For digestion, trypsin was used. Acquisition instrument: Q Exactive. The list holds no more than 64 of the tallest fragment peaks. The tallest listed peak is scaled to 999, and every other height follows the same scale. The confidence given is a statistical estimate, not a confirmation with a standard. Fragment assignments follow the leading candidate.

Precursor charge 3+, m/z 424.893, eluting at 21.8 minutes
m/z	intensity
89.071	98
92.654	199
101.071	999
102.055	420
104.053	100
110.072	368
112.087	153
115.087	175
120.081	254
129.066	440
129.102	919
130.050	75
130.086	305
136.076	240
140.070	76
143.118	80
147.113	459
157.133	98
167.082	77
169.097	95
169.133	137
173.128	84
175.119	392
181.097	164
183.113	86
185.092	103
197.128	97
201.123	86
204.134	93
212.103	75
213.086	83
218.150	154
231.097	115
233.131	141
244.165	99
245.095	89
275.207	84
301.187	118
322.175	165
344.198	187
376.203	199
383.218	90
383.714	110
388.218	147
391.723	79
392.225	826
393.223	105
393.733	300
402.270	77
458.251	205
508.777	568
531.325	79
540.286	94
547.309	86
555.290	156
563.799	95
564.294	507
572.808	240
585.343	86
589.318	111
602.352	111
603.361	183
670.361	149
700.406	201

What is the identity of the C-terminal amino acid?
Residue: arginine (R).

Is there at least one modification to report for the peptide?
No reportable modification.

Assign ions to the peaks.
175.119 y1 | 344.198 y5++ | 393.733 y6++ | 458.251 y7++ | 508.777 y8++ | 572.808 y9++ | 129.066 b2 | 670.361 y5-NH3 | 563.799 y9-H2O++ | 564.294 y9-NH3++ | 101.071 a2 | 102.055 imm. E | 112.087 imm. R-NH3

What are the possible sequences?
  GAQTEVNELRR (prob. 0.99)

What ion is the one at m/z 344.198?
What appears at m/z 344.198 is y5++, namely the last 5 residues (NELRR), charge 2+.